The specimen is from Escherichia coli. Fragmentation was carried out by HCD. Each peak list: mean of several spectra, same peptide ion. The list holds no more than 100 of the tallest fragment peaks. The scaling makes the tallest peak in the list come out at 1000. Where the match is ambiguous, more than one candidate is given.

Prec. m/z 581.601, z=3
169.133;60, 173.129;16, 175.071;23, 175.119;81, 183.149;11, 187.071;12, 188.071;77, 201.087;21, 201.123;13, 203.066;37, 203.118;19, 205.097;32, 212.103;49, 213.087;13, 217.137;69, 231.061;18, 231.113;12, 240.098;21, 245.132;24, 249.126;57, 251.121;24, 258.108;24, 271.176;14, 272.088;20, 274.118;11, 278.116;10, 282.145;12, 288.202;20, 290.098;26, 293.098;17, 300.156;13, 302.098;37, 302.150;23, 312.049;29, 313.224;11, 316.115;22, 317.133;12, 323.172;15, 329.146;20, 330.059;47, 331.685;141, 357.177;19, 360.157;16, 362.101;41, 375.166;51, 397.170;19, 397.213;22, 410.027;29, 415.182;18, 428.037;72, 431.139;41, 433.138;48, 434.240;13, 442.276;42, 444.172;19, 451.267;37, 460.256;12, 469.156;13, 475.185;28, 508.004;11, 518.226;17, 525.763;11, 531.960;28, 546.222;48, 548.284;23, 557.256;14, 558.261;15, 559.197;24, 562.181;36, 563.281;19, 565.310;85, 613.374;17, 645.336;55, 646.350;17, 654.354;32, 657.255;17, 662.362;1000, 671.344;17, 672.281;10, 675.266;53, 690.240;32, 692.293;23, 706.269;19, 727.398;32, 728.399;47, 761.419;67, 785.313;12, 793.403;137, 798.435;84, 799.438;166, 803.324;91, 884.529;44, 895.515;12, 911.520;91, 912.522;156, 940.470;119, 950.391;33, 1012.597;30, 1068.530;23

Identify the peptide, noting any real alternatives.
IMDDAEQFMPNYLR (99%)

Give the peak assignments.
y1+ (175.119), internal-DA (187.071), internal-AE (201.087), internal-DD-CO (203.066), internal-PN (212.103), a2+ (217.137), internal-DD (231.061), internal-EQ-H2O (240.098), b2+ (245.132), internal-EQ (258.108), y2-NH3+ (271.176), internal-NY (278.116), y2+ (288.202), internal-DDA (302.098), internal-DAE (316.115), y5-NH3++ (323.172), internal-AEQ (329.146), y5++ (331.685), b3+ (360.157), internal-MDD (362.101), internal-PNY (375.166), internal-DDAE (431.139), internal-MDDA (433.138), y3-NH3+ (434.240), internal-DAEQ (444.172), y3+ (451.267), b4+ (475.185), a5+ (518.226), b5+ (546.222), y4-NH3+ (548.284), y4+ (565.310), y5-NH3+ (645.336), y5-NH3+ isotope (646.350), b6-H2O+ (657.255), y5+ (662.362), b6+ (675.266), b7-H2O+ (785.313), y6+ (793.403), b7+ (803.324), y7+ (940.470), b8+ (950.391), y8+ (1068.530)

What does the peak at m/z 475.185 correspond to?
The m/z 475.185 peak is b4+, meaning the first 4 residues (IMDD), charge 1+.

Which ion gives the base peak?
The ion observed at m/z 662.362 is y5+. It represents the last 5 residues (PNYLR), charge 1+.

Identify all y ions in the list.
y1, y2, y3, y4, y5, y6, y7 and y8.